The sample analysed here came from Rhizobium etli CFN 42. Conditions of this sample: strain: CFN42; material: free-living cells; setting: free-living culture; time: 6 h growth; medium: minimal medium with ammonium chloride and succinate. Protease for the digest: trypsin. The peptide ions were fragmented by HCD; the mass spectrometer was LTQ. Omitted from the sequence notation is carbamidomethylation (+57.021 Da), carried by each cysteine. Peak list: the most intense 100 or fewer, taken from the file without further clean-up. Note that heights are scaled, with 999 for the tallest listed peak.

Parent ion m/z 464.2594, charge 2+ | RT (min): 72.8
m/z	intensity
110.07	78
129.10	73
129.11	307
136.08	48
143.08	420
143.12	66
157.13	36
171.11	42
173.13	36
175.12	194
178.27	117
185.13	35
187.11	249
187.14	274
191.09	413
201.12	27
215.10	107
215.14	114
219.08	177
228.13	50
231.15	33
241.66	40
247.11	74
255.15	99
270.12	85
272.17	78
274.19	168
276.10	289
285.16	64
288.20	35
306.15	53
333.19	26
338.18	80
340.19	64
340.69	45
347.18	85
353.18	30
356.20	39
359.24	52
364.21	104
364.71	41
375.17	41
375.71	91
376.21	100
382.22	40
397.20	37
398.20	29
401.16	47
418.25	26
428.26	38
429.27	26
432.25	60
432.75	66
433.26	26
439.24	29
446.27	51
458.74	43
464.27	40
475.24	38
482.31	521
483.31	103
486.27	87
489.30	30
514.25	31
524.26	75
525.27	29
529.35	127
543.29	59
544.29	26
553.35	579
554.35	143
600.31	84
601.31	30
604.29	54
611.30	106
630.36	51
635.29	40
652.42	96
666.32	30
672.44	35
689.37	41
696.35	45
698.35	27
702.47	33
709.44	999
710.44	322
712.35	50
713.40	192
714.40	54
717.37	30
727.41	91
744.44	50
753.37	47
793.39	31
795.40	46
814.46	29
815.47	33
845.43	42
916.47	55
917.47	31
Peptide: SMGVAPIPR
How sure: confident
Lower-ranked matches: nothing close
PTMs: none; Formula: C40H70N12O11S; Mass error: +3.7 ppm; Intensity explained: 43%; Backbone bonds with an ion: 6 of 8; Source protein: diguanylate cyclase (RHE_CH02386, Q2K7M0); Neutral mass: 926.504 Da
Marked peaks: 175.12 y1 | 191.09 a2 | 219.08 b2 | 228.13 int GVA | 241.66 y4(2+) | 255.15 y2-NH3 | 272.17 y2 | 276.10 b3 | 347.18 a4 | 375.17 b4 | 482.31 y4 | 483.31 y4+i | 553.35 y5 | 554.35 y5+i | 652.42 y6 | 709.44 y7 | 710.44 y7+i